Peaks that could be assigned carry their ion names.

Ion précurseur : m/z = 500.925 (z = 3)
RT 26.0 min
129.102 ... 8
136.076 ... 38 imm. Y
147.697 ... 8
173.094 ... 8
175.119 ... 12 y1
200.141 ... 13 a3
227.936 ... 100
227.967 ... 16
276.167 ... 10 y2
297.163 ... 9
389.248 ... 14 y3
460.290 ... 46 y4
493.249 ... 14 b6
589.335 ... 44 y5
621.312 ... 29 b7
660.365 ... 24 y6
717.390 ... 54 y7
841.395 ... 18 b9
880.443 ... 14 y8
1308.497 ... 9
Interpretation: IGGHGAQYGAEALTR
Posterior probability: 0.99
Modified residues: none; Calculated mass: 1499.7481 Da; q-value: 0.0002; Organism: Heterocephalus glaber

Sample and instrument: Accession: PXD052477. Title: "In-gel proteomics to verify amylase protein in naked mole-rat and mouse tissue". The study's record names Mus musculus and Heterocephalus glaber. Conditions of this sample: extract: in-gel tryptic digest. The proteins were cleaved with trypsin. Fragmentation: HCD; instrument: Orbitrap Exploris 480.